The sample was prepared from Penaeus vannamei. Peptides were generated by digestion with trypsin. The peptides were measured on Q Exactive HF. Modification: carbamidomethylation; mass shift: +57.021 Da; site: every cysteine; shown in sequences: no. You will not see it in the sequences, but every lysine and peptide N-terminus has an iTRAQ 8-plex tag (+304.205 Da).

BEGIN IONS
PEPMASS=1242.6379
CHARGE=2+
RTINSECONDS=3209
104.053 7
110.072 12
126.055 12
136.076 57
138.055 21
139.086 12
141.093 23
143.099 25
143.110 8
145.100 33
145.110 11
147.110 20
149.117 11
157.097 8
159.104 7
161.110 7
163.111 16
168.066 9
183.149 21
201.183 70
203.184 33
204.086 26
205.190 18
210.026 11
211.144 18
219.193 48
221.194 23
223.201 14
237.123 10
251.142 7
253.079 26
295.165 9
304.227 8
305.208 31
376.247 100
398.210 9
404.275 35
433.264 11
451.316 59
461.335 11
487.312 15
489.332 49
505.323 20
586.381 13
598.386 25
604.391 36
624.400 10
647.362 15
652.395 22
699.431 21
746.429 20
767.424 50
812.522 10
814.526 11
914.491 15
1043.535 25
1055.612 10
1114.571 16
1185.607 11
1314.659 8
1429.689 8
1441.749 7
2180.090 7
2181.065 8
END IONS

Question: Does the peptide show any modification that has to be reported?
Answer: The answer is no.

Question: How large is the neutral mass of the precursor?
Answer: The neutral mass is 2483.261 Da, from (m/z − 1.00728) × 2.

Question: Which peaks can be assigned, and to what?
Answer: [(451.316, "y1 +K"), (598.386, "y2 +F"), (699.431, "y3 +T"), (812.522, "y4 +L"), (1055.612, "y6 +NE"), (1441.749, "y10"), (376.247, "b1 +A"), (489.332, "b2 +L"), (652.395, "b3 +Y"), (767.424, "b4 +D"), (914.491, "b5 +F"), (1043.535, "b6 +E"), (1114.571, "b7 +A"), (1185.607, "b8 +A"), (1314.659, "b9 +E"), (1429.689, "b10 +D"), (461.335, "a2"), (624.400, "a3"), (136.076, "imm Y")]

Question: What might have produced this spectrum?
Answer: ALYDFEAAEDNELTFK
ID confidence: 0.99
Next best: nothing close

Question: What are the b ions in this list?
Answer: b1, b2, b3, b4, b5, b6, b7, b8, b9 and b10.

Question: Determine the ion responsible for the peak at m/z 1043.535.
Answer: m/z 1043.535 is identified as b6, representing the first 6 residues (ALYDFE), charge 1+.